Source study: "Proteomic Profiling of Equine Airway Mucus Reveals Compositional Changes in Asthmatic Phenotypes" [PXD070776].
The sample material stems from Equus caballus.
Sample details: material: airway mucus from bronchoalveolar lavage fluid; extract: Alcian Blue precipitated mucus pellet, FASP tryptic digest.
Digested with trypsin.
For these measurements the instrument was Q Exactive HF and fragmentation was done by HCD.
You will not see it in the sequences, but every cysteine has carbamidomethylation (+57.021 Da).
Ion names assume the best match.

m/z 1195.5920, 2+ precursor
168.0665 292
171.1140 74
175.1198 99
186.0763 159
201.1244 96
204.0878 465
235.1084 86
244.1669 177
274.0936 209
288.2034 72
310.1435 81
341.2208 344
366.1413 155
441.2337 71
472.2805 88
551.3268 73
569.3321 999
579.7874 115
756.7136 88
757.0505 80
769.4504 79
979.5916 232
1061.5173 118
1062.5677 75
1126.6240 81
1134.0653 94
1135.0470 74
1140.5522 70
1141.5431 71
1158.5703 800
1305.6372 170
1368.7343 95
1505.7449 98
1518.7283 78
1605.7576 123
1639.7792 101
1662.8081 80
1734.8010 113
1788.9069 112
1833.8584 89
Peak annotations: y4 472.2805; y5 569.3321; y7 769.4504; y9 979.5916; y10 1126.6240; y5-H2O 551.3268; y21-NH3^2+ 1158.5703; int. PPD 310.1435
Candidate peptides: {"GTEAAGTTM(ox)WEIM(ox)PISLPPDLK": 0.90}
Molecular formula: C105H168N24O35S2
Calculated mass: 2389.1545 Da